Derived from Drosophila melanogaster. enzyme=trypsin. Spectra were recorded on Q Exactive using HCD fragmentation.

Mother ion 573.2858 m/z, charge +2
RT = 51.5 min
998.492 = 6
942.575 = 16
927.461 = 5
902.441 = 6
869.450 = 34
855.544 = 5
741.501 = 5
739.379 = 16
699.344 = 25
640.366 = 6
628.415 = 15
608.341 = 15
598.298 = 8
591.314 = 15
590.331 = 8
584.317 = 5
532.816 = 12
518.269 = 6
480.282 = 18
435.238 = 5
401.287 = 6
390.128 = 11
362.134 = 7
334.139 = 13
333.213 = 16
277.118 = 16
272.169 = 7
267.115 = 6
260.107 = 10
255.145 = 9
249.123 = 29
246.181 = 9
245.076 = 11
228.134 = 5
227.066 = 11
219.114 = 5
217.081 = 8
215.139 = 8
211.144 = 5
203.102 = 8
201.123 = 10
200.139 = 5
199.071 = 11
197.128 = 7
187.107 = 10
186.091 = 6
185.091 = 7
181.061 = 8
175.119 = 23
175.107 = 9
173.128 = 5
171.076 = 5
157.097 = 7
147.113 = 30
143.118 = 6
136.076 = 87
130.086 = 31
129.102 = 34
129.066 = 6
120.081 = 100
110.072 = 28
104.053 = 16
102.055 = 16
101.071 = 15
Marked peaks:
175.119 → y1 +R
272.169 → y2 +P
435.238 → y3 +Y
598.298 → y4 +Y
699.344 → y5 +T
869.450 → y7 +GI
998.492 → y8 +E
277.118 → b2 +FE
334.139 → b3 +G
255.145 → y2-NH3
249.123 → a2
102.055 → E immonium
120.081 → F immonium
136.076 → Y immonium
Peptide call: FEGITYYPR [very strong, 99%]
Monoisotopic mass: 1144.5553 Da; Mass error: +1.5 ppm; Share of listed intensity explained: 41%; Backbone bonds with an ion: 8 of 8; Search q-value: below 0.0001; Protein match: Large ribosomal subunit protein uL30m (mRpL30, Q8SYI9); Residues: 35-43; Observed mass: 1144.557 Da; Order not fixed by the main ion series: none